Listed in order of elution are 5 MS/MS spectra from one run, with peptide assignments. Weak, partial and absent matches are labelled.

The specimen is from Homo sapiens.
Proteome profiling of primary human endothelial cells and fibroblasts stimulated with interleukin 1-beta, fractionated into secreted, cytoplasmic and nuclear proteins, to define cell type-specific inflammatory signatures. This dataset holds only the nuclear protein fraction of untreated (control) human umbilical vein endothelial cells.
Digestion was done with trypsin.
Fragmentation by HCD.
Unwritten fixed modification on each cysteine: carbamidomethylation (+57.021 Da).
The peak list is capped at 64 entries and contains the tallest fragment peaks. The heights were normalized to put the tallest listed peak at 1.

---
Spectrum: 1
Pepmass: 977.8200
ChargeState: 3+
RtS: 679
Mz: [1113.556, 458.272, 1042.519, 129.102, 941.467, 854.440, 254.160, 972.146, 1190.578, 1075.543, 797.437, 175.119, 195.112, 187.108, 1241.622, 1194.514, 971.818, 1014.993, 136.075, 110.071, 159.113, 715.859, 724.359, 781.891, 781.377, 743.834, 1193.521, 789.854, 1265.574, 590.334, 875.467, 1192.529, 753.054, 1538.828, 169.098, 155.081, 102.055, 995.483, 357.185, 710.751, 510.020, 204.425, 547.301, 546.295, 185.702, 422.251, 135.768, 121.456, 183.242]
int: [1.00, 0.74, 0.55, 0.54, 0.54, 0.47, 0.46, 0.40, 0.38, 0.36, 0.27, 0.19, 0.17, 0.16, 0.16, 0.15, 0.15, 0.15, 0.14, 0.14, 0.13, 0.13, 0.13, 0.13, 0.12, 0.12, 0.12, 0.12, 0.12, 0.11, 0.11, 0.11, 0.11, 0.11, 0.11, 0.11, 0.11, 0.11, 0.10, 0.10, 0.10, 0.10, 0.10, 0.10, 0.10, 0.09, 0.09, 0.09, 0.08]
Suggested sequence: PRPAPAVGEAEDKENQQATSGPNQPSVR picked at isotope +1 [90%]
Mods: none
Bonds covered: 16 of 27
Residues whose order the peaks leave open: P1-R2, P3-A4, P5-A6, V7-E9, A10-E11, K13-E14, P22-Q24, P25-V27
Annotated peaks: 175.119 y1, 458.272 y4, 797.437 y7, 854.440 y8, 941.467 y9, 1042.519 y10, 1113.556 y11, 1241.622 y12, 254.160 b2, 422.251 b4, 590.334 b6, 875.467 b9, 1075.543 b11, 1190.578 b12, 724.359 b14++, 781.377 b15++, 995.483 b19++, 715.859 b14-NH3++, 971.818 precursor-NH3+++, 155.081 GP internal, 159.113 SV-CO internal, 169.098 PA internal, 187.108 SV internal, 102.055 imm E, 972.146 precursor-NH3+++ iso1

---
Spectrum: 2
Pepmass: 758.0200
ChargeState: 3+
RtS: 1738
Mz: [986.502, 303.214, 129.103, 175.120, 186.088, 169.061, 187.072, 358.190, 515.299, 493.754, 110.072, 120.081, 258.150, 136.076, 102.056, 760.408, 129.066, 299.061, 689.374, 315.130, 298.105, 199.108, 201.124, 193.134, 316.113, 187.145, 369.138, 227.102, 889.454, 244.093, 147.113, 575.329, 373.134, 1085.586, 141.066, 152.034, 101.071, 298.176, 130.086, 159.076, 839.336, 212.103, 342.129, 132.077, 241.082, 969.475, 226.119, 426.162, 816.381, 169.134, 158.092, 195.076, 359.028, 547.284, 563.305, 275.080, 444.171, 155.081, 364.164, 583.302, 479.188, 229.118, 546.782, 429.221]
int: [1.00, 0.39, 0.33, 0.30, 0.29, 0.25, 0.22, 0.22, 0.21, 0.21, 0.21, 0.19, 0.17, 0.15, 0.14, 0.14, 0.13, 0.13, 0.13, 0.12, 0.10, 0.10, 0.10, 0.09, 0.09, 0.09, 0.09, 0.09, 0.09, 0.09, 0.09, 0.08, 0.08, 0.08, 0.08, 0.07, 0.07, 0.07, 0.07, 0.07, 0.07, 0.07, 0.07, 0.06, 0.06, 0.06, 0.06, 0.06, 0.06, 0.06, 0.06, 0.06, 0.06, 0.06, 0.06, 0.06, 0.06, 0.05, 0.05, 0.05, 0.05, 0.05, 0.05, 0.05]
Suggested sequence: GQEADLEAGGEEVPEANGSAGKR picked at isotope +1 [90%]
Mods: none
Bonds covered: 10 of 22
Residues whose order the peaks leave open: G1-Q2, A4-E12, G18-G21
Annotated peaks: 175.120 y1, 303.214 y2, 575.329 y6, 689.374 y7, 760.408 y8, 889.454 y9, 986.502 y10, 493.754 y10++, 1085.586 y11, 186.088 b2, 315.130 b3, 969.475 y10-NH3, 169.061 b2-NH3, 298.105 b3-NH3, 369.138 b4-NH3, 158.092 a2, 129.066 AG internal, 141.066 SA-H2O internal, 159.076 SA internal, 187.072 AD internal, 199.108 PE-CO internal, 201.124 DL-CO internal, 227.102 PE internal, 229.118 DL internal, 244.093 GGE internal, 316.113 EAD internal, 373.134 GGEE internal, 444.171 QEAD internal, 101.071 imm Q, 102.056 imm E

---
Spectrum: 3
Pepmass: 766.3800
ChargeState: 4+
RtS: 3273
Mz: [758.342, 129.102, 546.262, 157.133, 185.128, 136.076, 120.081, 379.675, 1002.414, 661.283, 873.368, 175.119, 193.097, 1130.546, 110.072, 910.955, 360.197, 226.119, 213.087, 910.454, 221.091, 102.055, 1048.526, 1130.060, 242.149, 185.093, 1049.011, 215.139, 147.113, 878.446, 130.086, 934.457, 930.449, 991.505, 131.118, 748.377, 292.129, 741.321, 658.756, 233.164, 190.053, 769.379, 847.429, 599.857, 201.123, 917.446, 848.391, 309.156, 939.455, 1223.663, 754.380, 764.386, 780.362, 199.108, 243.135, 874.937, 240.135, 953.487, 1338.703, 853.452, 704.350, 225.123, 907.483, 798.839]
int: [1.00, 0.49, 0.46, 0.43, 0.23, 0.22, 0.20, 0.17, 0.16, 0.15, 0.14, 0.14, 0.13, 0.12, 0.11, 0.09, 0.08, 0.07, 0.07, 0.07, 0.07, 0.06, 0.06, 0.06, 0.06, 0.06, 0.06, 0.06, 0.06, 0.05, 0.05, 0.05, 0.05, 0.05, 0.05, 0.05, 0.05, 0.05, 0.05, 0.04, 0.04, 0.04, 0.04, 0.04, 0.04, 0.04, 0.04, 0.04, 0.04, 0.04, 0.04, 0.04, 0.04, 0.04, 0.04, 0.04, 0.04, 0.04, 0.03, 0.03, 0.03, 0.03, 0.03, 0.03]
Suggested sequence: ALETM[Oxidation]NKYDLSGRPLNIKEDPDGENAR [99%]
Mods: oxidation on M5
Error: +4.4 ppm
Bonds covered: 12 of 26
Residues whose order the peaks leave open: A1-L2, E3-K7, D9-L10, S11-N16, I17-K18, G23-E24, N25-A26
Annotated peaks: 175.119 y1, 360.197 y3, 546.262 y5, 661.283 y6, 758.342 y7, 379.675 y7++, 873.368 y8, 1002.414 y9, 934.457 y17++, 1048.526 y19++, 1130.060 y20++, 185.128 b2, 910.454 b16++, 741.321 y7-NH3, 157.133 a2, 185.093 DP-CO internal, 201.123 LS internal, 213.087 DP internal, 215.139 LE-CO internal, 225.123 LE-H2O internal, 243.135 LE internal, 102.055 imm E, 136.076 imm Y, 910.955 b16++ iso1

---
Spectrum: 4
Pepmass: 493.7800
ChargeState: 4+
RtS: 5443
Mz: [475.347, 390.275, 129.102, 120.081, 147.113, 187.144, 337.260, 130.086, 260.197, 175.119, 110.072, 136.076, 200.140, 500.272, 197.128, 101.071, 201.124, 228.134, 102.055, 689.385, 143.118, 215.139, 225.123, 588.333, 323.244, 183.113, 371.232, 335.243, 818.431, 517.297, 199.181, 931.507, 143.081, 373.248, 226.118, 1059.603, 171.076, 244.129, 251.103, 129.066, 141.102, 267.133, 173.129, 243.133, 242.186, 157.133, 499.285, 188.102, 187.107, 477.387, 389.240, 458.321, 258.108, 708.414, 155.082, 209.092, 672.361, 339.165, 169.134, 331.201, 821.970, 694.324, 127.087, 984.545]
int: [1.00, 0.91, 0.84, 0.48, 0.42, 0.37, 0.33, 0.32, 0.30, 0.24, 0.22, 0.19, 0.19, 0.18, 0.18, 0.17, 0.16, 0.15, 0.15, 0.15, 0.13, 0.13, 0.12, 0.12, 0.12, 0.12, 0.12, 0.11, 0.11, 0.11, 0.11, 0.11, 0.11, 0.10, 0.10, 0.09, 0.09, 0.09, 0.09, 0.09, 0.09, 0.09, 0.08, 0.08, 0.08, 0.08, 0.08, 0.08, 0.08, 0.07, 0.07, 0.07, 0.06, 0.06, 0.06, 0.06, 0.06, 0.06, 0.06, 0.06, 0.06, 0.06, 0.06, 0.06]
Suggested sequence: N[Deamidated]TLNIDKLKIETAQELK [80%] or NTLN[Deamidated]IDKLKIETAQELK [15%]
The doubt is over which residue is modified.
Annotated peaks (top candidate): 147.113 y1, 260.197 y2, 389.240 y3, 517.297 y4, 588.333 y5, 689.385 y6, 818.431 y7, 931.507 y8, 1059.603 y9, 708.414 y12++, 821.970 y14++, 129.102 y1-H2O, 130.086 y1-NH3, 242.186 y2-H2O, 371.232 y3-H2O, 499.285 y4-H2O, 500.272 y4-NH3, 672.361 y6-NH3, 101.071 imm Q, 102.055 imm E

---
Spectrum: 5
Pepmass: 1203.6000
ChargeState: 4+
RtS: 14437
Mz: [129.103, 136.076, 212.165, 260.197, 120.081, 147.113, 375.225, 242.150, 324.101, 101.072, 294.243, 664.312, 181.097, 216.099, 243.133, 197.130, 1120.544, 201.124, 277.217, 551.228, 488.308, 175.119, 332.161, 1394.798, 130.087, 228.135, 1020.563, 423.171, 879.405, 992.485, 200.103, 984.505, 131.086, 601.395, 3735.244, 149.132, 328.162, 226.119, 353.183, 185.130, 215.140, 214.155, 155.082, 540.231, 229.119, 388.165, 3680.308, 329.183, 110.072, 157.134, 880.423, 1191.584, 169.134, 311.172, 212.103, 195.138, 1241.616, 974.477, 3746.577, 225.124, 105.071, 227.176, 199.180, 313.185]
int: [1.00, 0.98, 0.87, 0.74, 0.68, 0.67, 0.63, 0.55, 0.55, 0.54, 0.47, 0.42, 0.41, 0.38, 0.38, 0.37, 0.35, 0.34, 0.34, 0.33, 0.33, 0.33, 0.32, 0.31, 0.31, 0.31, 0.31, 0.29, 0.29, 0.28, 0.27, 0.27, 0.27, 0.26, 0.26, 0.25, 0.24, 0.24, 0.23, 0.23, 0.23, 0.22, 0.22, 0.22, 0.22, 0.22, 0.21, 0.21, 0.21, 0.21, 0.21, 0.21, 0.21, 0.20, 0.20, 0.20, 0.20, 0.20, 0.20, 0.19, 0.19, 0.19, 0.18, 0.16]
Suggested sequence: YCVQLSQIQAQISALEEQLQQIRAETECQNTEYQQLLDIK picked at isotope +1 [85%]
Mods: only the fixed ones
Bonds covered: 14 of 39
Residues whose order the peaks leave open: Y1-C2, S6-Q7, Q11-E32, Y33-Q35
Annotated peaks: 147.113 y1, 260.197 y2, 375.225 y3, 488.308 y4, 601.395 y5, 1020.563 y8, 324.101 b2, 423.171 b3, 551.228 b4, 664.312 b5, 879.405 b7, 992.485 b8, 1120.544 b9, 1191.584 b10, 129.103 y1-H2O, 130.087 y1-NH3, 974.477 b8-H2O, 311.172 QLS-H2O internal, 313.185 IQA internal, 328.162 QAQ internal, 329.183 QLS internal, 388.165 CVQ internal, 101.072 imm Q, 136.076 imm Y